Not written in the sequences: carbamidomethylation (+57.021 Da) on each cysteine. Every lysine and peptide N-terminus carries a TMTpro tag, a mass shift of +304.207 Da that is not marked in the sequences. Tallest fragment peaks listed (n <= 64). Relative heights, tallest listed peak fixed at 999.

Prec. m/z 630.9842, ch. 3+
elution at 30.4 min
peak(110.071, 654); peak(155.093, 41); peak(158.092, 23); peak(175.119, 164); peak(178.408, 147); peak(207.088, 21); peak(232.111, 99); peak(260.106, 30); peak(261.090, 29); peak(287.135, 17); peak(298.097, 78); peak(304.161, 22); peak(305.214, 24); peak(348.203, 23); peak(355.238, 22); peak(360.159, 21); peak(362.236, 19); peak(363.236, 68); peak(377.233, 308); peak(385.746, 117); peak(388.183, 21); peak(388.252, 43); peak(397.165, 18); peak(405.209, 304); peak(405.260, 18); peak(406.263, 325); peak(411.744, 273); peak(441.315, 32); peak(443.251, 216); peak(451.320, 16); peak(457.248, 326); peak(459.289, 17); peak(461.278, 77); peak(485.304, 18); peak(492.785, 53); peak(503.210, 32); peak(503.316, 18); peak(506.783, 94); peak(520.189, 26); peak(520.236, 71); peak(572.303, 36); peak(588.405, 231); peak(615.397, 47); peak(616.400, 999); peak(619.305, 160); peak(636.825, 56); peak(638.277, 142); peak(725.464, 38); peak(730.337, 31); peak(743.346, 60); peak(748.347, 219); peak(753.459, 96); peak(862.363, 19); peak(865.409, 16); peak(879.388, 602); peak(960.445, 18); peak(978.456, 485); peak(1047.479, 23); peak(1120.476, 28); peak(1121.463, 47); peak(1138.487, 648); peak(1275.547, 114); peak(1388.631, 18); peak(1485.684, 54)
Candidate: TPLHCVMEVDTER (0.99)
Modifications: only the fixed ones; Theoretical neutral mass: 1889.9300 Da; Explained intensity: 84%; Bonds covered: 12 of 12; From protein: ATP-binding cassette sub-family F member 2 (ABCF2, Q9UG63)
Peak annotations: {"110.071": "imm H", "158.092": "y1-NH3+", "175.119": "y1+", "232.111": "internal-CV-CO", "260.106": "internal-CV", "261.090": "internal-ME", "287.135": "y2-NH3+", "298.097": "internal-HC", "304.161": "y2+", "305.214": "tag ion", "348.203": "internal-PLH", "360.159": "internal-VME", "377.233": "b4++", "388.183": "y3-NH3+", "397.165": "internal-HCV", "405.209": "y3+", "406.263": "b1+", "457.248": "b5++", "485.304": "b2-H2O+", "503.210": "y4-NH3+", "503.316": "b2+", "506.783": "b6++", "520.189": "internal-CVME", "520.236": "y4+", "572.303": "b7++", "588.405": "a3+", "616.400": "b3+", "619.305": "y5+", "636.825": "b8++", "638.277": "y10++", "725.464": "a4+", "730.337": "y6-H2O+", "743.346": "y12++", "748.347": "y6+", "753.459": "b4+", "862.363": "y7-NH3+", "879.388": "y7+", "960.445": "y8-H2O+", "978.456": "y8+", "1120.476": "y9-H2O+", "1121.463": "y9-NH3+", "1138.487": "y9+", "1275.547": "y10+", "1388.631": "y11+", "1485.684": "y12+"}

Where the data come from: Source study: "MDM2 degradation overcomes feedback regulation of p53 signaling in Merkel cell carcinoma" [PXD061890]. Sampled organism(s): Homo sapiens. The proteins underwent trypsin digestion. MS instrument: Orbitrap Fusion Lumos | fragmentation: HCD.